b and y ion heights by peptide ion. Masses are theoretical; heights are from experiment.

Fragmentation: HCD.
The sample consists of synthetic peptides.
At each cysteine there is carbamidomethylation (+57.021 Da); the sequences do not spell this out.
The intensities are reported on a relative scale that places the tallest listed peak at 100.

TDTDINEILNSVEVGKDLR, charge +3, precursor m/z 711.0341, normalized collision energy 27
175.1190 (Intensität 3) <y1>
217.0819 (Intensität 58) <b2>
288.2030 (Intensität 46) <y2>
318.1296 (Intensität 8) <b3>
344.2110 (Intensität 1) <y6 2+>
403.2299 (Intensität 4) <y3>
408.7323 (Intensität 2) <y7 2+>
433.1565 (Intensität 31) <b4>
501.7826 (Intensität 3) <y9 2+>
531.3250 (Intensität 2) <y4>
546.2406 (Intensität 10) <b5>
558.8040 (Intensität 11) <y10 2+>
588.3464 (Intensität 14) <y5>
615.3461 (Intensität 26) <y11 2+>
660.2835 (Intensität 2) <b6>
671.8881 (Intensität 27) <y12 2+>
687.4148 (Intensität 9) <y6>
736.4094 (Intensität 26) <y13 2+>
789.3261 (Intensität 4) <b7>
793.4308 (Intensität 100) <y14 2+>
816.4574 (Intensität 17) <y7>
849.9729 (Intensität 36) <y15 2+>
902.4102 (Intensität 2) <b8>
907.4863 (Intensität 35) <y16 2+>
915.5258 (Intensität 7) <y8>
958.0102 (Intensität 65) <y17 2+>
1002.5579 (Intensität 10) <y9>
1015.5237 (Intensität 13) <y18 2+>
1116.6007 (Intensität 16) <y10>
1229.6848 (Intensität 16) <y11>
1342.7689 (Intensität 3) <y12>

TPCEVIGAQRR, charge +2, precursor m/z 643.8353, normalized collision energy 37
175.1190 (Intensität 93) <y1>
199.1077 (Intensität 16) <b2>
331.2201 (Intensität 4) <y2>
350.7143 (Intensität 6) <y6 2+>
359.1384 (Intensität 16) <b3>
400.2485 (Intensität 25) <y7 2+>
464.7698 (Intensität 13) <y8 2+>
488.1810 (Intensität 38) <b4>
530.3157 (Intensität 5) <y4>
544.7851 (Intensität 41) <y9 2+>
587.2494 (Intensität 17) <b5>
587.3372 (Intensität 30) <y5>
593.3115 (Intensität 100) <y10 2+>
700.4213 (Intensität 29) <y6>
799.4897 (Intensität 14) <y7>
928.5323 (Intensität 9) <y8>
1088.5630 (Intensität 17) <y9>
1112.5518 (Intensität 10) <b10>

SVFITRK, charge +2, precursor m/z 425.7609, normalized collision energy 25
147.1128 (Intensität 2) <y1>
187.1077 (Intensität 29) <b2>
332.7107 (Intensität 61) <y5 2+>
334.1761 (Intensität 8) <b3>
382.2449 (Intensität 7) <y6 2+>
404.2616 (Intensität 20) <y3>
517.3456 (Intensität 26) <y4>
664.4141 (Intensität 100) <y5>
704.4090 (Intensität 2) <b6>

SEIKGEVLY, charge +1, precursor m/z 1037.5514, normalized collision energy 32
217.0819 (Intensität 95) <b2>
295.1652 (Intensität 8) <y2>
330.1660 (Intensität 31) <b3>
458.2609 (Intensität 9) <b4>
515.2824 (Intensität 39) <b5>
644.3250 (Intensität 100) <b6>
708.3926 (Intensität 34) <y6>
743.3934 (Intensität 56) <b7>
821.4767 (Intensität 11) <y7>
856.4775 (Intensität 28) <b8>

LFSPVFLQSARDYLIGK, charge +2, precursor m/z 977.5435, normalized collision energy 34
147.1128 (Intensität 27) <y1>
204.1343 (Intensität 100) <y2>
261.1598 (Intensität 57) <b2>
317.2183 (Intensität 51) <y3>
348.1918 (Intensität 25) <b3>
430.3024 (Intensität 17) <y4>
445.2445 (Intensität 6) <b4>
544.3130 (Intensität 17) <b5>
593.3657 (Intensität 14) <y5>
632.3564 (Intensität 3) <y11 2+>
691.3813 (Intensität 8) <b6>
705.8906 (Intensität 21) <y12 2+>
762.8959 (Intensität 3) <b13 2+>
803.9512 (Intensität 65) <y14 2+>
804.4655 (Intensität 14) <b7>
847.4672 (Intensität 43) <y15 2+>
864.4938 (Intensität 10) <y7>
921.0015 (Intensität 10) <y16 2+>
935.5309 (Intensität 14) <y8>
1022.5629 (Intensität 49) <y9>
1150.6215 (Intensität 59) <y10>
1263.7056 (Intensität 62) <y11>
1361.7212 (Intensität 25) <b12>
1410.7739 (Intensität 81) <y12>
1509.8424 (Intensität 16) <y13>
1524.7845 (Intensität 14) <b13>
1606.8951 (Intensität 49) <y14>
1637.8687 (Intensität 29) <b14>
1693.9271 (Intensität 24) <y15>
1750.9526 (Intensität 19) <b15>

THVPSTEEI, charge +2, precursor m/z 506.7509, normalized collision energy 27
132.1019 (Intensität 98) <y1>
239.1139 (Intensität 32) <b2>
261.1445 (Intensität 15) <y2>
338.1823 (Intensität 100) <b3>
376.6823 (Intensität 12) <b7 2+>
522.2671 (Intensität 8) <b5>
623.3148 (Intensität 26) <b6>
752.3574 (Intensität 93) <b7>
881.4000 (Intensität 97) <b8>

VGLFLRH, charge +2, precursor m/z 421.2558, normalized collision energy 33
156.0768 (Intensität 91) <y1>
157.0972 (Intensität 26) <b2>
270.1812 (Intensität 9) <b3>
286.6688 (Intensität 15) <y4 2+>
312.1779 (Intensität 14) <y2>
343.2108 (Intensität 7) <y5 2+>
371.7216 (Intensität 15) <y6 2+>
425.2619 (Intensität 42) <y3>
572.3303 (Intensität 94) <y4>
685.4144 (Intensität 24) <y5>
686.4348 (Intensität 11) <b6>
742.4359 (Intensität 100) <y6>

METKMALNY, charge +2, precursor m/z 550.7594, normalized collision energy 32
182.0812 (Intensität 100) <y1>
261.0904 (Intensität 46) <b2>
296.1241 (Intensität 26) <y2>
362.1380 (Intensität 8) <b3>
490.2330 (Intensität 12) <b4>
621.2735 (Intensität 13) <b5>
692.3106 (Intensität 34) <b6>
739.3807 (Intensität 8) <y6>
805.3947 (Intensität 35) <b7>
840.4284 (Intensität 27) <y7>
919.4376 (Intensität 14) <b8>
969.4710 (Intensität 10) <y8>

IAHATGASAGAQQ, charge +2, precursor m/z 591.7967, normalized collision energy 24
147.0764 (Intensität 100) <y1>
275.1350 (Intensität 49) <y2>
322.1874 (Intensität 6) <b3>
346.1721 (Intensität 9) <y3>
390.7036 (Intensität 3) <b9 2+>
393.2245 (Intensität 8) <b4>
403.1936 (Intensität 22) <y4>
419.2143 (Intensität 23) <b10 2+>
454.7329 (Intensität 27) <b11 2+>
474.2307 (Intensität 10) <y5>
494.2722 (Intensität 11) <b5>
518.7621 (Intensität 34) <b12 2+>
551.2936 (Intensität 6) <b6>
561.2627 (Intensität 12) <y6>
622.3307 (Intensität 22) <b7>
632.2998 (Intensität 3) <y7>
689.3213 (Intensität 5) <y8>
709.3628 (Intensität 14) <b8>
780.3999 (Intensität 35) <b9>
790.3690 (Intensität 3) <y9>
837.4213 (Intensität 28) <b10>
861.4061 (Intensität 1) <y10>
908.4584 (Intensität 66) <b11>
1036.5171 (Intensität 70) <b12>

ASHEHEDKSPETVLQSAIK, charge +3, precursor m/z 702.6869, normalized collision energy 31
147.1128 (Intensität 52) <y1>
159.0764 (Intensität 3) <b2>
260.1969 (Intensität 22) <y2>
296.1353 (Intensität 24) <b3>
331.2340 (Intensität 8) <y3>
418.2660 (Intensität 25) <y4>
425.1779 (Intensität 32) <b4>
467.7043 (Intensität 32) <b8 2+>
511.2203 (Intensität 70) <b9 2+>
543.3137 (Intensität 100) <y10 2+>
559.7467 (Intensität 5) <b10 2+>
562.2368 (Intensität 22) <b5>
586.8297 (Intensität 14) <y11 2+>
624.2680 (Intensität 22) <b11 2+>
659.4086 (Intensität 70) <y6>
674.7918 (Intensität 19) <b12 2+>
691.2794 (Intensität 24) <b6>
724.3260 (Intensität 29) <b13 2+>
758.4771 (Intensität 43) <y7>
772.9119 (Intensität 3) <y14 2+>
780.8681 (Intensität 16) <b14 2+>
806.3064 (Intensität 44) <b7>
841.4414 (Intensität 44) <y15 2+>
844.8973 (Intensität 10) <b15 2+>
859.5247 (Intensität 89) <y8>
888.4134 (Intensität 11) <b16 2+>
905.9627 (Intensität 21) <y16 2+>
923.9319 (Intensität 14) <b17 2+>
934.4013 (Intensität 43) <b8>
974.4922 (Intensität 3) <y17 2+>
988.5673 (Intensität 32) <y9>
1021.4333 (Intensität 17) <b9>
1085.6201 (Intensität 73) <y10>
1172.6521 (Intensität 17) <y11>

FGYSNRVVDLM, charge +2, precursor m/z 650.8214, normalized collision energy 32
150.0583 (Intensität 31) <y1>
205.0972 (Intensität 15) <b2>
263.1424 (Intensität 18) <y2>
363.1719 (Intensität 4) <b6 2+>
368.1605 (Intensität 4) <b3>
412.7061 (Intensität 5) <b7 2+>
519.7538 (Intensität 19) <b9 2+>
725.3365 (Intensität 14) <b6>
732.4073 (Intensität 3) <y6>
824.4050 (Intensität 11) <b7>
846.4502 (Intensität 10) <y7>
923.4734 (Intensität 25) <b8>
933.4822 (Intensität 30) <y8>
1038.5004 (Intensität 100) <b9>
1096.5455 (Intensität 14) <y9>
1151.5844 (Intensität 13) <b10>
1153.5670 (Intensität 21) <y10>

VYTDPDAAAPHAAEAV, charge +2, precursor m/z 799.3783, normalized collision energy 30
118.0863 (Intensität 4) <y1>
189.1234 (Intensität 7) <y2>
263.1390 (Intensität 100) <b2>
364.1867 (Intensität 18) <b3>
383.1981 (Intensität 2) <y8 2+>
454.2352 (Intensität 2) <y10 2+>
460.2402 (Intensität 2) <y5>
479.2137 (Intensität 18) <b4>
560.2751 (Intensität 43) <y12 2+>
576.2664 (Intensität 1) <b5>
597.2991 (Intensität 10) <y6>
617.7886 (Intensität 3) <y13 2+>
668.3124 (Intensität 1) <y14 2+>
694.3519 (Intensität 67) <y7>
705.3203 (Intensität 3) <b14 2+>
740.8388 (Intensität 2) <b15 2+>
749.8441 (Intensität 1) <y15 2+>
762.3304 (Intensität 3) <b7>
765.3890 (Intensität 21) <y8>
833.3676 (Intensität 3) <b8>
836.4261 (Intensität 15) <y9>
904.4047 (Intensität 2) <b9>
907.4632 (Intensität 16) <y10>
1022.4902 (Intensität 10) <y11>
1119.5430 (Intensität 78) <y12>
1234.5698 (Intensität 13) <y13>
1335.6176 (Intensität 22) <y14>
1498.6809 (Intensität 2) <y15>

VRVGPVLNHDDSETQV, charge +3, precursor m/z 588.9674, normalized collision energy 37
118.0863 (Intensität 28) <y1>
246.1448 (Intensität 6) <y2>
255.1634 (Intensität 10) <b5 2+>
256.1768 (Intensität 11) <b2>
304.6976 (Intensität 2) <b6 2+>
347.1925 (Intensität 2) <y3>
355.2452 (Intensität 3) <b3>
361.2396 (Intensität 1) <b7 2+>
412.2667 (Intensität 15) <b4>
418.2610 (Intensität 1) <b8 2+>
486.7905 (Intensität 18) <b9 2+>
509.3195 (Intensität 2) <b5>
544.3040 (Intensität 48) <b10 2+>
601.8174 (Intensität 100) <b11 2+>
608.3879 (Intensität 37) <b6>
645.3335 (Intensität 62) <b12 2+>
709.8548 (Intensität 34) <b13 2+>
721.4719 (Intensität 31) <b7>
760.3786 (Intensität 7) <b14 2+>
824.4079 (Intensität 2) <b15 2+>
835.5148 (Intensität 52) <b8>
972.5737 (Intensität 8) <b9>
1087.6007 (Intensität 3) <b10>
1202.6277 (Intensität 3) <b11>